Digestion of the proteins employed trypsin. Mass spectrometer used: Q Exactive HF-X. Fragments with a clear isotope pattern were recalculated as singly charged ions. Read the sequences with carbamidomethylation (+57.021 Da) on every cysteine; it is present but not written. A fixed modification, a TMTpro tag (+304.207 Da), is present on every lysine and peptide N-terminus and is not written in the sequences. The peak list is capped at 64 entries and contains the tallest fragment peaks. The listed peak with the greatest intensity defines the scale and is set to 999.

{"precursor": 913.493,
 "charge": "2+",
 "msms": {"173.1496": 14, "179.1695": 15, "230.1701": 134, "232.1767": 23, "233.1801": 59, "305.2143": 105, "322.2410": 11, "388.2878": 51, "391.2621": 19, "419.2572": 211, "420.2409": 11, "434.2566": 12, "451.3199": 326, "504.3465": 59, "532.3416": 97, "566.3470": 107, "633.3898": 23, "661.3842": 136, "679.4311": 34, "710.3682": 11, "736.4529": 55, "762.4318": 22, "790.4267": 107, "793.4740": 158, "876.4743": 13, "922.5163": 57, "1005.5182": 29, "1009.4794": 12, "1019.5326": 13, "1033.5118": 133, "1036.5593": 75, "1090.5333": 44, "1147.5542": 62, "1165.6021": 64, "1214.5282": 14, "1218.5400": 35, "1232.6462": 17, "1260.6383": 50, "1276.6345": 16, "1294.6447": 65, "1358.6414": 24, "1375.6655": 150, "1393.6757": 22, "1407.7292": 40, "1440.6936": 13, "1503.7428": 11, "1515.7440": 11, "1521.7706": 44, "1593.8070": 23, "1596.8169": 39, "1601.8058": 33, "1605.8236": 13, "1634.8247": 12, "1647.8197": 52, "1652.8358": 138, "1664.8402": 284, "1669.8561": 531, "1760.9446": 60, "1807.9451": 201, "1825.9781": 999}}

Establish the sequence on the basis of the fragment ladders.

In neutral form, the 2+ precursor at m/z 913.493 has a mass of 1824.971 Da.

The y series goes from the C-terminus, and its starting value is water plus a proton (19.018):
y1 451.3199: +432.3021 = K(+304.21)
y2 566.3470: +115.0271 = D
y3 679.4311: +113.0841 = L/I
y4 736.4529: +57.0218 = G
y5 793.4740: +57.0211 = G
y6 922.5163: +129.0423 = E
y7 1036.5593: +114.0430 = N
y8 1165.6021: +129.0428 = E
y9 1294.6447: +129.0426 = E
y10 1407.7292: +113.0845 = L/I
The last y ion falls 418.25 short of MH+, which corresponds to N with the terminal +304.21

In the b series, reading runs from the N-terminus and begins at a proton (1.007):
b1 419.2572: +418.2499 = N with the terminal +304.21
b2 532.3416: +113.0844 = L/I
b3 661.3842: +129.0426 = E
b4 790.4267: +129.0425 = E
b6 1033.5118: +243.0851 = a gap consistent with D + Q, or E + N, or G + W
b7 1090.5333: +57.0215 = G
b8 1147.5542: +57.0209 = G
b9 1260.6383: +113.0841 = L/I
b10 1375.6655: +115.0272 = D
Delta mass, final b ion to full peptide (MH+ minus water): 432.30 = K(+304.21)

For the matched peptide, NIEENEGGLDK, the calculated mass is 1824.971 Da. The mass differences alone cannot distinguish L from I.

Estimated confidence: 99%
Fragment assignments: whole tag = 305.2143, a1 = 391.2621, b1 = 419.2572, y1 = 451.3199, a2 = 504.3465, b2 = 532.3416, y2 = 566.3470, a3 = 633.3898, b3 = 661.3842, y3 = 679.4311, y4 = 736.4529, a4 = 762.4318, b4 = 790.4267, y5 = 793.4740, y6 = 922.5163, a6 = 1005.5182, y7-NH3 = 1019.5326, b6 = 1033.5118, y7 = 1036.5593, b7 = 1090.5333, b8 = 1147.5542, y8 = 1165.6021, a9 = 1232.6462, b9 = 1260.6383, y9-H2O = 1276.6345, y9 = 1294.6447, b10-NH3 = 1358.6414, b10 = 1375.6655, y10 = 1407.7292, parent = 1825.9781